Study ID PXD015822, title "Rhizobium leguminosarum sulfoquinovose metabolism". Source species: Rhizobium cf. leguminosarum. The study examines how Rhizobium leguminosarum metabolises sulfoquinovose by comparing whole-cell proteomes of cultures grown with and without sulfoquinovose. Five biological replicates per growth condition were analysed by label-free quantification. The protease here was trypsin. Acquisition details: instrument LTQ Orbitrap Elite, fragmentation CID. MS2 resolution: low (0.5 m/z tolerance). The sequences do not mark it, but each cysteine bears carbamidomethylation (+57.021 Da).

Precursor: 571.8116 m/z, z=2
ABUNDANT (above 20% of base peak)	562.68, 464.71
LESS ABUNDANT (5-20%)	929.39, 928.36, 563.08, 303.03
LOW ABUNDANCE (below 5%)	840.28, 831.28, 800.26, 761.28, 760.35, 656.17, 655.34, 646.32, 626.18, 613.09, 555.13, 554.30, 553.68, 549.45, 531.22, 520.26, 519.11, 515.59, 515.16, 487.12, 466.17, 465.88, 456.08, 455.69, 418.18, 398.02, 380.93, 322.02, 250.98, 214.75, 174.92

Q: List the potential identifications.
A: LTPANDIDRK
Confidence: firm, 99%

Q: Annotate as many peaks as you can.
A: {"y2": 303.03, "y3": 418.18, "y8-H2O^2+": 455.69, "y8^2+": 464.71, "y9^2+": 515.16, "y4": 531.22, "prec-H2O^2+": 562.68, "y6": 760.35, "y6 iso1": 761.28, "b8": 840.28, "y8": 928.36, "y8 iso1": 929.39}

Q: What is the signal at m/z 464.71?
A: It is y8^2+ at m/z 464.71: the last 8 residues (PANDIDRK), charge 2+.

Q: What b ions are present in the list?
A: b8.